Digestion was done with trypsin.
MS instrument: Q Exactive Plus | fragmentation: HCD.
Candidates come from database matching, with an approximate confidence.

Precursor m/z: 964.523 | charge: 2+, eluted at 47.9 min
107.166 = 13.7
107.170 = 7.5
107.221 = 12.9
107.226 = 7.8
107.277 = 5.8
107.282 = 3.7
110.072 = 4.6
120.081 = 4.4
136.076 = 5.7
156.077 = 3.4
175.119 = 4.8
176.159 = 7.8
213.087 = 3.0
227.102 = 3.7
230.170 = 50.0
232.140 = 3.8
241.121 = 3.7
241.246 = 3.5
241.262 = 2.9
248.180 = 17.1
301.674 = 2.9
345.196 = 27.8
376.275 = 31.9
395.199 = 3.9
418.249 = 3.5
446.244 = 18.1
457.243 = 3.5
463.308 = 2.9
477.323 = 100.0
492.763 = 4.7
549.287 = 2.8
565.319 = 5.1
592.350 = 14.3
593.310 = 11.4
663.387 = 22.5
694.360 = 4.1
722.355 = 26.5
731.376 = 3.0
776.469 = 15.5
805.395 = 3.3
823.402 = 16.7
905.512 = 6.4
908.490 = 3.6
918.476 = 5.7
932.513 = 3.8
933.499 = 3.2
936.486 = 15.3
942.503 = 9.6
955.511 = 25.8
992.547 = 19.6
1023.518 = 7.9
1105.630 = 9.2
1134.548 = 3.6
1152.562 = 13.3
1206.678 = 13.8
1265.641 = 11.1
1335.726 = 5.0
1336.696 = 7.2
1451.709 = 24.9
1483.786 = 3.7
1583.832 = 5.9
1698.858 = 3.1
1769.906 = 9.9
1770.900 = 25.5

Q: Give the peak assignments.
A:
y1	376.275
y2	477.323
y3	592.350
y4	663.387
y5	776.469
y6	905.512
y7	992.547
y8	1105.630
y9	1206.678
y10	1335.726
y12	1583.832
b1	345.196
b2	446.244
b3	593.310
b4	722.355
b5	823.402
b6	936.486
b7	1023.518
b8	1152.562
b9	1265.641
b11	1451.709
b5-H2O	805.395
b6-H2O	918.476
b8-H2O	1134.548
a2	418.249
a3	565.319
a4	694.360
a6	908.490
parent-H2O++	955.511
imm. F	120.081
whole tag	230.170

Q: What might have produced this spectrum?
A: [+229.1629]-DTFETLSEIADTK[+229.1629]
Reliability: 99%
Close rivals: nothing close